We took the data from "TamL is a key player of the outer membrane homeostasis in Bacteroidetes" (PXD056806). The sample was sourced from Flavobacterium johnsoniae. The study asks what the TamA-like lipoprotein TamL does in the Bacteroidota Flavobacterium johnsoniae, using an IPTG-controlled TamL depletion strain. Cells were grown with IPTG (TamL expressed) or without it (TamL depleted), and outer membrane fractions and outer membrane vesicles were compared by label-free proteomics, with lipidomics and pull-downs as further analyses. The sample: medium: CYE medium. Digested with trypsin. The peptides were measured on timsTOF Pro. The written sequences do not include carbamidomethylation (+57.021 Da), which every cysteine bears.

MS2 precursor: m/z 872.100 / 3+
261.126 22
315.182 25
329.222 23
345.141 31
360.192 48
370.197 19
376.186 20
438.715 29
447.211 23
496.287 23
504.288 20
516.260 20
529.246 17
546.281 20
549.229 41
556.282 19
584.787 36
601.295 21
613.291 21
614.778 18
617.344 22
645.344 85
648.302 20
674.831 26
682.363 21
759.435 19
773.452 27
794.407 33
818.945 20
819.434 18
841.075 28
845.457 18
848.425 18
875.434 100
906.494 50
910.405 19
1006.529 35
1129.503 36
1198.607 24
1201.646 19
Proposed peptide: TNEGFVFNAVSNISQTGGTAIDMLK - 60%; alternatively none of these - 40%
Interpreted peaks:
261.126 22 unknown
315.182 25 unknown
329.222 23 unknown
345.141 31 b3
360.192 48 unknown
370.197 19 unknown
376.186 20 unknown
438.715 29 unknown
447.211 23 unknown
496.287 23 unknown
504.288 20 unknown
516.260 20 unknown
529.246 17 unknown
546.281 20 unknown
549.229 41 b5
556.282 19 unknown
584.787 36 unknown
601.295 21 unknown
613.291 21 unknown
614.778 18 unknown
617.344 22 unknown
645.344 85 unknown
648.302 20 b6
674.831 26 unknown
682.363 21 unknown
759.435 19 unknown
773.452 27 unknown
794.407 33 unknown
818.945 20 unknown
819.434 18 unknown
841.075 28 unknown
845.457 18 unknown
848.425 18 unknown
875.434 100 unknown
906.494 50 unknown
910.405 19 unknown
1006.529 35 y10
1129.503 36 unknown
1198.607 24 unknown
1201.646 19 unknown